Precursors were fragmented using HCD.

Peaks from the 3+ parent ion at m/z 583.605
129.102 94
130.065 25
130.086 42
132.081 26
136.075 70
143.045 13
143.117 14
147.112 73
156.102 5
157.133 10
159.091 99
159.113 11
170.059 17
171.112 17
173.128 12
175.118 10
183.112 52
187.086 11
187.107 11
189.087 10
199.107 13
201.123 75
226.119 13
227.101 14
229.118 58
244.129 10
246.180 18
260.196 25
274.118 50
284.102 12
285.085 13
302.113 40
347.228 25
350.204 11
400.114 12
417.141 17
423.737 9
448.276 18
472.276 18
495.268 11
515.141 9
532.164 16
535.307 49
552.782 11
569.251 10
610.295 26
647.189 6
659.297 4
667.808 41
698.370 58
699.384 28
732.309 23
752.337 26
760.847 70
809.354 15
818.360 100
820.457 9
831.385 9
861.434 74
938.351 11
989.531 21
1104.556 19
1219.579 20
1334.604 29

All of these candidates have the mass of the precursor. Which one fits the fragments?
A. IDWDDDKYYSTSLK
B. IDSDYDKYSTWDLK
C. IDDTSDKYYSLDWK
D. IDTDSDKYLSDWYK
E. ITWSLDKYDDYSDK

The answer is A. Count the b and y ions that match: 18 for A, 5 for B, 4 for C, 4 for D and 2 for E.

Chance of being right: 0.99
Peak labels: y1-H2O (129.102) | y1-NH3 (130.086) | Imm-Y (136.075) | y1 (147.112) | Imm-W (159.091) | int ST (189.087) | a2 (201.123) | b2 (229.118) | int DK (244.129) | y2 (260.196) | int DW-CO (274.118) | int DW (302.113) | y3 (347.228) | int DWD (417.141) | y4 (448.276) | y8 2+ (495.268) | int DWDD (532.164) | y5 (535.307) | y9 2+ (552.782) | y10 2+ (610.295) | y11-NH3 2+ (659.297) | y11 2+ (667.808) | y6 (698.370) | y12-NH3 2+ (752.337) | y12 2+ (760.847) | y13-H2O 2+ (809.354) | y13 2+ (818.360) | y7 (861.434) | y8 (989.531) | y9 (1104.556) | y10 (1219.579) | y11 (1334.604)